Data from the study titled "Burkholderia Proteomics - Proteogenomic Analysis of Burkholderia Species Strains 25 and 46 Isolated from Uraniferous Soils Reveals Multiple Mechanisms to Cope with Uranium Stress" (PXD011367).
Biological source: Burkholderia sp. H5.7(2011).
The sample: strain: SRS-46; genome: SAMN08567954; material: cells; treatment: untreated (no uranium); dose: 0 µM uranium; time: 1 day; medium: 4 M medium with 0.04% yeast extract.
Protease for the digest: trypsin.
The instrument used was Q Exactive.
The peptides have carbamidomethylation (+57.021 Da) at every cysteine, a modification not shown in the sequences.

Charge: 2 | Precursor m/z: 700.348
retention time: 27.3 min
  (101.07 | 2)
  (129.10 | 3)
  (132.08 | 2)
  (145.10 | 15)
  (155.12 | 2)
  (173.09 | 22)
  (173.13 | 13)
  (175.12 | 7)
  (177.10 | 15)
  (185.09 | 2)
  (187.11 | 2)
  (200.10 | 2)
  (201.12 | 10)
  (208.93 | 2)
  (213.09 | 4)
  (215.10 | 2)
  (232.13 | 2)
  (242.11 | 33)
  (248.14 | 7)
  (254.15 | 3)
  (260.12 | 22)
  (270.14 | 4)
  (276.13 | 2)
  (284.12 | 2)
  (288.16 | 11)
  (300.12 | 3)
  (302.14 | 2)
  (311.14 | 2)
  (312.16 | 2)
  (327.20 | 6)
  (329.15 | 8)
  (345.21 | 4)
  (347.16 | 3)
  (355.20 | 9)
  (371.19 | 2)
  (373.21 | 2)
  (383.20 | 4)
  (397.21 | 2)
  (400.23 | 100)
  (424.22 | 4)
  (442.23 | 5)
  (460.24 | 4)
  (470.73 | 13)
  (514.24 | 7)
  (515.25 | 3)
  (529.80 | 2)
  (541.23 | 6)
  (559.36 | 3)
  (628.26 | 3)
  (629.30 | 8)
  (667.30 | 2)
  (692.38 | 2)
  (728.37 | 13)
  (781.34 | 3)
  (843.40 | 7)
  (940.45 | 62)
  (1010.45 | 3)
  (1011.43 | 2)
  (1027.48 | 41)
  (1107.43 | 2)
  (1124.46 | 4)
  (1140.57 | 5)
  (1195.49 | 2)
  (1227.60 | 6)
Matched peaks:
* 400.23 = y_4
* 940.45 = y_9
* 1027.48 = y_10
* 242.11 = b_3-H2O
* 260.12 = b_3
* 173.09 = b_2
* 145.10 = a_2
* 728.37 = y_7
* 470.73 = y_9++
* 173.13 = int SI-CO
* 288.16 = int SIS
* 201.12 = int SI
* 355.20 = b_4-H2O
* 629.30 = y_6
* 329.15 = int DVN
* 175.12 = y_1
* 843.40 = y_8
* 514.24 = y_10++
* 541.23 = int PDVND
* 1227.60 = y_12
* 1140.57 = y_11
* 442.23 = b_5-H2O
* 383.20 = y_4-NH3
* 460.24 = b_5
* 213.09 = int PD
* 270.14 = int SIS-H2O
* 345.21 = a_4
* 1010.45 = y_10-NH3
* 300.12 = int SPD
* 515.25 = y_5
* 373.21 = b_4
* 185.09 = int SP
* 215.10 = int DV
* 232.13 = a_3
* 312.16 = int PDV
* 187.11 = int DV-CO
Likeliest peptide: TASISPDVNDPGAR, 0.99
Mods: none; Elemental formula: C57H94N18O23; Theoretical neutral mass: 1398.6739 Da; Intensity explained: 84%; Bonds covered: 10 of 13